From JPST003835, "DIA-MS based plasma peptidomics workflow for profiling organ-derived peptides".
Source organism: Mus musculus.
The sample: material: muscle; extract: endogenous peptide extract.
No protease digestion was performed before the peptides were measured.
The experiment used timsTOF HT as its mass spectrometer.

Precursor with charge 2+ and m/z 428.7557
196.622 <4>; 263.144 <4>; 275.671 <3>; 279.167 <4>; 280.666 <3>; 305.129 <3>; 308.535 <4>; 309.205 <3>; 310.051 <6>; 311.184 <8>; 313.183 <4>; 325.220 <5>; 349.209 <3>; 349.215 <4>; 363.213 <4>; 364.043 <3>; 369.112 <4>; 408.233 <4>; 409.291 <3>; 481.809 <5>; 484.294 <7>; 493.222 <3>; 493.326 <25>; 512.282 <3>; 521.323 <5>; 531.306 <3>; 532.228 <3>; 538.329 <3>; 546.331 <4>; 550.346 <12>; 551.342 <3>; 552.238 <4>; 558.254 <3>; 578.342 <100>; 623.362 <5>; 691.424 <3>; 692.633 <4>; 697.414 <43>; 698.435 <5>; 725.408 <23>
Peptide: GRPPLGFL (probable, 90%)
Mods: none
Precursor error: +0.2 ppm
Share of listed intensity explained: 69%
Bond coverage: 5 of 7
Order not shown by the fragments: G1-P3
Fragment assignments:
578.342 b(6)
697.414 a(7)
493.326 a(5)
725.408 b(7)
550.346 a(6)
311.184 b(3)
521.323 b(5)
279.167 y(2)
363.213 b(7)^2
408.233 b(4)
546.331 y(5)
280.666 b(6)-18^2